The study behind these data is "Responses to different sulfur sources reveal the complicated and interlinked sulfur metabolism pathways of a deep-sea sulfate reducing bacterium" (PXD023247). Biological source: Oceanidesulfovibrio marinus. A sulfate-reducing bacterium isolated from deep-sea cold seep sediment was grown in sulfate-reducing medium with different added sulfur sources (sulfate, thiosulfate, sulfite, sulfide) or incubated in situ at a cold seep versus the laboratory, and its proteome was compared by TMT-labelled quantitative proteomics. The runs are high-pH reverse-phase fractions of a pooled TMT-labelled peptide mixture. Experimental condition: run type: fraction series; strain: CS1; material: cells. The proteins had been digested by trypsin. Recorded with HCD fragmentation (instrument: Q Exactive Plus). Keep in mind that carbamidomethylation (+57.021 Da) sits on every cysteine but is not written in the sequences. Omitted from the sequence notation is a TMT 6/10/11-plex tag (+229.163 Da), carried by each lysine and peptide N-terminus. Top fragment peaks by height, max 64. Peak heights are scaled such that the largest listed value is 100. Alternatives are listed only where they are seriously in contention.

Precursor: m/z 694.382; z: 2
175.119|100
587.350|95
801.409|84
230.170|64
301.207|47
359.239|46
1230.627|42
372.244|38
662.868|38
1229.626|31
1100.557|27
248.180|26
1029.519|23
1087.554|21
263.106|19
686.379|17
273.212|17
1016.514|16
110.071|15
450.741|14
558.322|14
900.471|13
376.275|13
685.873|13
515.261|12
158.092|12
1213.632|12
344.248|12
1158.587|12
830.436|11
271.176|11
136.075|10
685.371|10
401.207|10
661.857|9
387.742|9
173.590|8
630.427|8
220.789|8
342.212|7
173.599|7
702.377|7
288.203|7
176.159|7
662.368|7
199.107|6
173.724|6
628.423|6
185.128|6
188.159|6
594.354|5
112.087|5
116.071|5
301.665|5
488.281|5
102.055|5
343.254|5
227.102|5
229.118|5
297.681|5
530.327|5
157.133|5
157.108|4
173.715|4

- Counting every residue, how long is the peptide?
  Number of residues: 10.

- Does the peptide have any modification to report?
  No modification to report.

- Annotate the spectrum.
  102.055 is E immonium, 112.087 is R-NH3 immonium, 157.108 is y1-H2O, 157.133 is int(AI-CO), 158.092 is y1-NH3, 175.119 is y1, 185.128 is int(AI), 229.118 is int(VE), 230.170 is tag ion, 271.176 is y2-NH3, 273.212 is a1, 288.203 is y2, 301.207 is b1, 342.212 is y3-NH3, 344.248 is a2, 359.239 is y3, 372.244 is b2, 488.281 is y4, 530.327 is a3, 558.322 is b3, 587.350 is y5, 685.371 is parent-H2O++, 685.873 is parent-H2O++ iso1, 686.379 is b4, 702.377 is y6, 801.409 is b5, 830.436 is y7, 900.471 is b6, 1016.514 is y8, 1029.519 is b7, 1087.554 is y9, 1100.557 is b8, 1213.632 is b9

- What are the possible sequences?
  AAWQDVEAIR, high, 99%